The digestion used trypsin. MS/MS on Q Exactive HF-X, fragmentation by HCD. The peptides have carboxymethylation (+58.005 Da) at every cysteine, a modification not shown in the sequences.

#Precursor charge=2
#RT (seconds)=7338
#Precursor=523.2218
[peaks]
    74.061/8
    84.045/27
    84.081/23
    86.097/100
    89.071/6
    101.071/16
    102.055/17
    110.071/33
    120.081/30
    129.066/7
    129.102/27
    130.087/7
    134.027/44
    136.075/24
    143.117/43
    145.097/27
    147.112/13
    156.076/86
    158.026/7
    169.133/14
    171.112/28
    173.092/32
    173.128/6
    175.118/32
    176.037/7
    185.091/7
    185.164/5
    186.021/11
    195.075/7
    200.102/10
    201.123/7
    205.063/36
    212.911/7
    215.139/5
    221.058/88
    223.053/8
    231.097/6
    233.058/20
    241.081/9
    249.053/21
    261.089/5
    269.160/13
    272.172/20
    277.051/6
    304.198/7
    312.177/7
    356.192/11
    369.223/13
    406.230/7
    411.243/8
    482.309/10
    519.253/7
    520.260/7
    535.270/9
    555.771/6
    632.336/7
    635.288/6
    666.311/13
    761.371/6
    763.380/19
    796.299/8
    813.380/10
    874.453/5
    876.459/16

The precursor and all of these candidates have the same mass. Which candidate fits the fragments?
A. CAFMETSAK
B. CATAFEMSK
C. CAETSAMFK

(A)
Matches (b and y ions) = 6 for A, 3 for B and 3 for C.

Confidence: almost certain
Peak assignments:
147.11  y_1 +K
406.23  y_4 +TSA
535.27  y_5 +E
666.31  y_6 +M
813.38  y_7 +F
233.06  b_2 +CA
129.10  y_1-H2O
130.09  y_1-NH3
201.12  y_2-NH3
134.03  a_1
205.06  a_2
74.06  immonium T
84.05  immonium E-H2O
84.08  immonium K-NH3
102.06  immonium E
120.08  immonium F